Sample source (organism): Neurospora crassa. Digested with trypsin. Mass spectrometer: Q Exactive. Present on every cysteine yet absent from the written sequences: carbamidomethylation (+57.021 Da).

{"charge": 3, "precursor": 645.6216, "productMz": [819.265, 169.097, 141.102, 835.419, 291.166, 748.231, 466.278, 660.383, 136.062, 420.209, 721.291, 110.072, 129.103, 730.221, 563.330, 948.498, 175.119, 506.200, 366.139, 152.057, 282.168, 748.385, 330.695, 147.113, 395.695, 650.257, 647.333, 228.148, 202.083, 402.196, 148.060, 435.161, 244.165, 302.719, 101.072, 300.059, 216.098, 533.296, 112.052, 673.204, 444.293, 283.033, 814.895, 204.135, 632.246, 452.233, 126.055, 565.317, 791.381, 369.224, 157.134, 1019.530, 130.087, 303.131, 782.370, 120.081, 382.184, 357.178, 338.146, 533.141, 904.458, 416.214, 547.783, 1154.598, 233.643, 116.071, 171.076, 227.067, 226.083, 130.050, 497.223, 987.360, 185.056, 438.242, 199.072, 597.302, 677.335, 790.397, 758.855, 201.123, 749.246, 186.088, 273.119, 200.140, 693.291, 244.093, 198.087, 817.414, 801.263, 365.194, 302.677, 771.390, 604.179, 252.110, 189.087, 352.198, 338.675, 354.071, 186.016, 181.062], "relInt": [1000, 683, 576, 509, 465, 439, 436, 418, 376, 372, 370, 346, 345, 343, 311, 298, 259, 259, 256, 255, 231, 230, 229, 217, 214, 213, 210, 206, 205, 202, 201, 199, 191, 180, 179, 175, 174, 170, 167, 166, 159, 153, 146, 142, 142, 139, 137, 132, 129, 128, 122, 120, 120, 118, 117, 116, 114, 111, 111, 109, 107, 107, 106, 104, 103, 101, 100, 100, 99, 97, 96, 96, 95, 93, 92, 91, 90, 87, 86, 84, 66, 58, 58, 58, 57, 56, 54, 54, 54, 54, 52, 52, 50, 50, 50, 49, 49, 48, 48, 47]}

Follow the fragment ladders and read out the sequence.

The neutral mass of the precursor (m/z 645.6216, 3+) is 1933.843 Da.

Start at 19.018 (water plus a proton) and follow the y series from the C-terminus:
y1 147.113: +128.095 = K
y2 204.135: +57.022 = G
y3 291.166: +87.031 = S
y4 420.209: +129.043 = E
y5 533.296: +113.087 = L/I
y6 647.333: +114.037 = N
y7 748.385: +101.052 = T
y8 835.419: +87.034 = S
y9 948.498: +113.079 = L/I
y10 1019.530: +71.032 = A
From the last y ion to the intact peptide (MH+): 915.32 = a gap that this step does not resolve

b series, N-terminal residue first, counted from a proton (1.007):
b? 366.139: +365.132 = a gap that this step does not resolve
b? 533.141: +167.002 = S(+79.97)
b? 604.179: +71.038 = A
b? 748.231: +144.052 = a gap that may be G + S (this step gives no order)
b? 819.265: +71.034 = A
b? 987.360: +168.095 = a gap that may be A + P (this step gives no order)

Between the cleavages of b 819.265 and y 1019.530, by the precursor mass: 97.06 = P

Partial sequence: [365.132]S[+79.9663]A[144.052]APALSTNLESGK. L stands for leucine or isoleucine, which have the same mass.

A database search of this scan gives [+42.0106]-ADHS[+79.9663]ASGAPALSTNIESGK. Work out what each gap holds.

[+42.0106]-ADH accounts for the 365.132 gap (calc. 365.134).
SG accounts for the 144.052 gap (calc. 144.053).
Peptide mass: 1933.842 Da (calculated).

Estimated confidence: confident, 99%
Assigned peaks:
110.072	Imm-H
129.103	y1-H2O
130.087	y1-NH3
147.113	y1
198.087	internal ASG-H2O
204.135	y2
216.098	internal ASG
291.166	y3
303.131	internal STN
338.146	a3
357.178	internal NIE
366.139	b3
402.196	y4-H2O
416.214	internal LSTN
420.209	y4
435.161	b4-H3PO4
506.200	b5-H3PO4
533.141	b4
533.296	y5
604.179	b5
647.333	y6
650.257	b7-H3PO4
673.204	b6-H2O
721.291	b8-H3PO4
730.221	b7-H2O
748.231	b7
748.385	y7
801.263	b8-H2O
817.414	y8-H2O
819.265	b8
835.419	y8
948.498	y9
987.360	b10
1019.530	y10